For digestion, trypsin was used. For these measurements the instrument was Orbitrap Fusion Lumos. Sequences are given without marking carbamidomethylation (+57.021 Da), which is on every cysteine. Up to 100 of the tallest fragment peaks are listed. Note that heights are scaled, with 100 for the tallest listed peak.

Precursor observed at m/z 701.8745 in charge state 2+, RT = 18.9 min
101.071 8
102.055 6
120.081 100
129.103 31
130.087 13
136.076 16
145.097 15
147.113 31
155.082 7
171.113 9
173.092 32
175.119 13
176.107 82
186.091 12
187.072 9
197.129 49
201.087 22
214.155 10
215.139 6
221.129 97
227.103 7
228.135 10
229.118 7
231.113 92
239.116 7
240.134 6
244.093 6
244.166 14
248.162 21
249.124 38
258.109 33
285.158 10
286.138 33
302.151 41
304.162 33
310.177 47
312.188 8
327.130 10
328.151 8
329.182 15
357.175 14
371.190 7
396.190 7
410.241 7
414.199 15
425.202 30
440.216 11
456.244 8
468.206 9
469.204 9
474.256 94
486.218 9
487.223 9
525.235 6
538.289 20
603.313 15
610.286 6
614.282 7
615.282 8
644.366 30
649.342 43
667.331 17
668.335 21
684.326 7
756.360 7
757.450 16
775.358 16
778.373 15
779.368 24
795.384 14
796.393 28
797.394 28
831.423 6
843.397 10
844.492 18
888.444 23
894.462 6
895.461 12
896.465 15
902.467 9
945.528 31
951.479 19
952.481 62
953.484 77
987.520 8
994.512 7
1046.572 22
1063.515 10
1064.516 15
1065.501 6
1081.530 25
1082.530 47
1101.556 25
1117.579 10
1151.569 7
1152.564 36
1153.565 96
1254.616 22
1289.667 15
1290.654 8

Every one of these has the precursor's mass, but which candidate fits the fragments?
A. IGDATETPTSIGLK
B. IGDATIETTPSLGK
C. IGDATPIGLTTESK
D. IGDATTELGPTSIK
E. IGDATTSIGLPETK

Selected: E, IGDATTSIGLPETK. b and y ions matched: 7 for A, 7 for B, 7 for C, 8 for D and 12 for E.

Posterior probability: 0.99
Fragment annotation: 474.26 = y4+, 286.14 = b3+, 945.53 = y9+, 147.11 = y1+, 129.10 = y1-H2O+, 644.37 = y6+, 1046.57 = y10+, 248.16 = y2+, 844.49 = y8+, 757.45 = y7+, 329.18 = a4+, 1289.67 = y13+, 357.18 = b4+, 130.09 = y1-NH3+, 440.22 = b5-H2O+, 171.11 = b2+, 456.24 = y4-H2O+, 102.06 = imm E
Probable co-eluting peptide: FTAEGVQEIDYK, 2+, precursor 700.34. Ions: 249.12 = b2+, 310.18 = y2+, 425.20 = y3+, 538.29 = y4+, 667.33 = y5+, 894.46 = y7+, 951.48 = y8+, 1151.57 = y10+